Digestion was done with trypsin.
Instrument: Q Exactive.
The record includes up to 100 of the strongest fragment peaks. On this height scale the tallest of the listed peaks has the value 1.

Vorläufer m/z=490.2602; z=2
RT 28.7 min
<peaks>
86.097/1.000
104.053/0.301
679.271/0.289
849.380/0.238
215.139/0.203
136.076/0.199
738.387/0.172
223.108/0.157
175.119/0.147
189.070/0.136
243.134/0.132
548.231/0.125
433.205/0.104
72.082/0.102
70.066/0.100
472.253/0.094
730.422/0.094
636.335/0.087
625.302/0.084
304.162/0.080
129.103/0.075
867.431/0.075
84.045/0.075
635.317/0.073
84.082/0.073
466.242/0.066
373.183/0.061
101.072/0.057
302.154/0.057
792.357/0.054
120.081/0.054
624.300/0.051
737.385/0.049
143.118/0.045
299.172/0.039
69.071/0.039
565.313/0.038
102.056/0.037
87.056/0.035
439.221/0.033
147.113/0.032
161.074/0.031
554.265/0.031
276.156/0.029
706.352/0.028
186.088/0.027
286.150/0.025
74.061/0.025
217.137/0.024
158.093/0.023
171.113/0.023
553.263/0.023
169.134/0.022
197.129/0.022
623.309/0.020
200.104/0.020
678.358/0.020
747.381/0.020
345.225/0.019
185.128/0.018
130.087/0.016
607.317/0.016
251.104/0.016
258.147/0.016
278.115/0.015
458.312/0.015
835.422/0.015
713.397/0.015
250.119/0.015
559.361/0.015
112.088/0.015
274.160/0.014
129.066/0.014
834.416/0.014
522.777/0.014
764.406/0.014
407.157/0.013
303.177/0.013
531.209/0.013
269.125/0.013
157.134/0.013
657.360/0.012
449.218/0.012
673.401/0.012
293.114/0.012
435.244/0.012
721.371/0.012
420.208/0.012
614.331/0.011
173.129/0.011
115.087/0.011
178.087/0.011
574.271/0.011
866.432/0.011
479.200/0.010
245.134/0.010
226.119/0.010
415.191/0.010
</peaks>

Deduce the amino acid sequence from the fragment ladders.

Precursor record: m/z 490.2602 | charge 2+ | neutral mass 978.506 Da.

y series | from C-terminus | start H2O + H+ (19.018):
y1 147.113: +128.095 = K
y2 276.156: +129.043 = E
y3 439.221: +163.065 = Y
y4 553.263: +114.042 = N
y5 624.300: +71.037 = A
y6 737.385: +113.085 = L/I
y7 866.432: +129.047 = E
Intact peptide (MH+) less the final y ion: 113.08 = L/I

Record: peptide IEIANYEK, matched; mass 978.502 Da, calculated. Caveat: nothing in these steps tells L from I.

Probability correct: 99%
Peak labels: 84.045 -> imm. E-H2O | 84.082 -> imm. K-NH3 | 86.097 -> imm. L/I | 87.056 -> imm. N | 102.056 -> imm. E | 129.103 -> y1-H2O+ | 130.087 -> y1-NH3+ | 136.076 -> imm. Y | 147.113 -> y1+ | 215.139 -> a2+ | 243.134 -> b2+ | 258.147 -> y2-H2O+ | 276.156 -> y2+ | 299.172 -> internal-IAN | 407.157 -> internal-NYE | 439.221 -> y3+ | 553.263 -> y4+ | 624.300 -> y5+ | 737.385 -> y6+ | 866.432 -> y7+
Probable co-eluting peptide: RTDVYAQAVYQR, charge 3, m/z 490.59; its peaks: 175.119 -> y1+ | 303.177 -> y2+ | 373.183 -> b3+ | 466.242 -> y3+ | 472.253 -> b4+ | 565.313 -> y4+ | 635.317 -> b5+ | 706.352 -> b6+ | 764.406 -> y6+ | 834.416 -> b7+